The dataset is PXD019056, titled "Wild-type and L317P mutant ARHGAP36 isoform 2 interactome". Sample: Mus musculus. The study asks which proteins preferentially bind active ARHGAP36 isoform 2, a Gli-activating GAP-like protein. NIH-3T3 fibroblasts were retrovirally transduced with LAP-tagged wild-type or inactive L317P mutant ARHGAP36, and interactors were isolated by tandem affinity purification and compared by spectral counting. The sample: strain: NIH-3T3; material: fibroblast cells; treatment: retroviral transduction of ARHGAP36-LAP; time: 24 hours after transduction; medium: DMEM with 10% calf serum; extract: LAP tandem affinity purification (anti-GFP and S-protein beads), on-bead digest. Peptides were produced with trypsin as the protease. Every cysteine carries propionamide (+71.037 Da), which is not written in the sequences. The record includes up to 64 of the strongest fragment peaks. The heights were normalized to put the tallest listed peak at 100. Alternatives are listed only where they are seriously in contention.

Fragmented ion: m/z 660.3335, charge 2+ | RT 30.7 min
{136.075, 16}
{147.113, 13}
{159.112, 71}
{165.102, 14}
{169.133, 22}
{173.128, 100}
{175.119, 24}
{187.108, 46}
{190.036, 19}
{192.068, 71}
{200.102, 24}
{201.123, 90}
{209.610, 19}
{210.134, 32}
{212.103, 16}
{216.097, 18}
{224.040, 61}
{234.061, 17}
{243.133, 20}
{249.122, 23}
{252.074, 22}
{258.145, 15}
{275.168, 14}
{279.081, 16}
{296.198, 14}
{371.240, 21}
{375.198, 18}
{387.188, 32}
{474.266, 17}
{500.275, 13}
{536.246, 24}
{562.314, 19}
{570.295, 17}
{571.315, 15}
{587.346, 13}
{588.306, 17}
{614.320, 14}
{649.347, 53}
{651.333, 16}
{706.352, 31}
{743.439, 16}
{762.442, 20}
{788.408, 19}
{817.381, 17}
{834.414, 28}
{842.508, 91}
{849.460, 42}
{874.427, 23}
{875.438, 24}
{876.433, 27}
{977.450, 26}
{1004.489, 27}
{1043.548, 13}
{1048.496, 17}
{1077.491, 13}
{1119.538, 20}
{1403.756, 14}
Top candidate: SLADVQAVCSQK
Reliability: 0.99
Lower-ranked matches: -
Modified residues: only the fixed ones
Elemental formula: C54H94N16O20S
Mass error: -2.0 ppm
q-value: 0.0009
From protein: Ribonuclease pancreatic (RNASE1, P61823)
Location: 76-87
Organism: Bos taurus
Order not fixed by the main ion series: S1-L2, A7-V8, C9-S10
Peak labels: [(147.113, "y1"), (173.128, "a2"), (201.123, "b2"), (258.145, "y2-NH3"), (275.168, "y2"), (387.188, "b4"), (536.246, "y4"), (614.320, "b6"), (651.333, "parent-H2O^2"), (706.352, "y6"), (817.381, "y7-NH3"), (834.414, "y7"), (1048.496, "y9"), (1119.538, "y10")]